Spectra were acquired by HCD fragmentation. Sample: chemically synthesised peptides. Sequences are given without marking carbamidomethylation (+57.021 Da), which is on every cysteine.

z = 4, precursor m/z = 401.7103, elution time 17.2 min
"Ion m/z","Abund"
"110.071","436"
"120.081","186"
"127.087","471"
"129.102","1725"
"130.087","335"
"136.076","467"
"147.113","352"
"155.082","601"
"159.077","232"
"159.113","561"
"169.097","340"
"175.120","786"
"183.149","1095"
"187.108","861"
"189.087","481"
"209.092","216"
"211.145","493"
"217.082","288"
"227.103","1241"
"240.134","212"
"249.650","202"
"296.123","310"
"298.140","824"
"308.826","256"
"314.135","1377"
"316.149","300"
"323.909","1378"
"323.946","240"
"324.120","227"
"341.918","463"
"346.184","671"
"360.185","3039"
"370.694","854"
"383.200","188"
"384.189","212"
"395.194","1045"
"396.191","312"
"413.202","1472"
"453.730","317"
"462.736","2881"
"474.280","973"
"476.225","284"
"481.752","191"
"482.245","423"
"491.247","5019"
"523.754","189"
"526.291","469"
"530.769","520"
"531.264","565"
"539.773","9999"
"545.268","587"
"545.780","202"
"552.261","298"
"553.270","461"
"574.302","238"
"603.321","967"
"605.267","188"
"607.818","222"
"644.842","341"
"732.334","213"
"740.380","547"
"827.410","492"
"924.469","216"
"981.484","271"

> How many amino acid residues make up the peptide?
A total of 15 residues.

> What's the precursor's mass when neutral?
Using (m/z − 1.00728) × 4, the mass is 1602.812 Da.

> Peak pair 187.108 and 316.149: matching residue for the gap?
The spacing comes out at 129.041. That corresponds to glutamate (E), residue mass 129.043.

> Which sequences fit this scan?
VSEPLPGPSHEKGNR
P(correct): 0.99

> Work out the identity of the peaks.
110.071 [H immonium] | 127.087 [int PG-CO] | 155.082 [int PG] | 159.113 [a2] | 169.097 [b2-H2O] | 175.120 [y1] | 183.149 [int PL-CO] | 187.108 [b2] | 189.087 [int SE-CO] | 209.092 [int EP-H2O] | 211.145 [int PL] | 217.082 [int SE] | 227.103 [int EP] | 296.123 [int SEP-H2O] | 298.140 [b3-H2O] | 308.826 [y8 3+] | 314.135 [int SEP] | 316.149 [b3] | 346.184 [y3] | 360.185 [y10 3+] | 370.694 [y6 2+] | 395.194 [b4-H2O] | 413.202 [b4] | 453.730 [y8-H2O 2+] | 462.736 [y8 2+] | 474.280 [y4] | 476.225 [int PGPSH] | 482.245 [y9-H2O 2+] | 491.247 [y9 2+] | 526.291 [b5] | 530.769 [y10-H2O 2+] | 531.264 [y10-NH3 2+] | 539.773 [y10 2+] | 603.321 [y5] | 605.267 [int PGPSHE] | 644.842 [y12 2+] | 740.380 [y6] | 827.410 [y7] | 924.469 [y8] | 981.484 [y9]

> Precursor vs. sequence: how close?
Theoretical m/z = 401.7101, thus error = +0.4 ppm.